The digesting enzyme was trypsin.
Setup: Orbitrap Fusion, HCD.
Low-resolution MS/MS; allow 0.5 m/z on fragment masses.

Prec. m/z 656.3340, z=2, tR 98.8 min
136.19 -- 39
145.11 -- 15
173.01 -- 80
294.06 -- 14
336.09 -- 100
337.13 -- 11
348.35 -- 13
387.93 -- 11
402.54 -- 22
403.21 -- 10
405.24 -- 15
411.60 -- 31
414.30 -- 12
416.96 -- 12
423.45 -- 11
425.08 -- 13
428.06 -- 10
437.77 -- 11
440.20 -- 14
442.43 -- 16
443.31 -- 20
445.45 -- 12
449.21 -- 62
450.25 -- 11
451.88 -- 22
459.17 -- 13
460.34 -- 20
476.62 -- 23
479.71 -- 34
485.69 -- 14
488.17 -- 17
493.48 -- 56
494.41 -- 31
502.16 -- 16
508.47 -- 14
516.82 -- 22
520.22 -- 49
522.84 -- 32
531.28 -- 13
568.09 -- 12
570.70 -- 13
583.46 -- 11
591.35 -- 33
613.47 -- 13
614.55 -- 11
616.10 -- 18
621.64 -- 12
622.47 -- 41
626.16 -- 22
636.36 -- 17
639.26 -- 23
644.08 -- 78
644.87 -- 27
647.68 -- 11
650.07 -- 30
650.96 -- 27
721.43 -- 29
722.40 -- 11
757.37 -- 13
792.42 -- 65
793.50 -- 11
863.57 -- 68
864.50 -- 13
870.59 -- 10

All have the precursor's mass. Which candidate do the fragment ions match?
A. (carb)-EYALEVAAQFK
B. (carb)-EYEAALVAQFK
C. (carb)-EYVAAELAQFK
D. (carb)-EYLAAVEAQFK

Answer D: (carb)-EYLAAVEAQFK. Matches among the b and y ions: 7 for A, 5 for B, 5 for C and 12 for D.

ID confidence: 90%
Annotated peaks: 136.19 -> imm Y, 145.11 -> a1, 173.01 -> b1, 294.06 -> y2, 336.09 -> b2, 405.24 -> y3-NH3, 449.21 -> b3, 450.25 -> b3 iso1, 493.48 -> y4, 502.16 -> b4-H2O, 520.22 -> b4, 591.35 -> b5, 622.47 -> y5, 647.68 -> prec-H2O++, 721.43 -> y6, 722.40 -> y6 iso1, 792.42 -> y7, 793.50 -> y7 iso1, 863.57 -> y8, 864.50 -> y8 iso1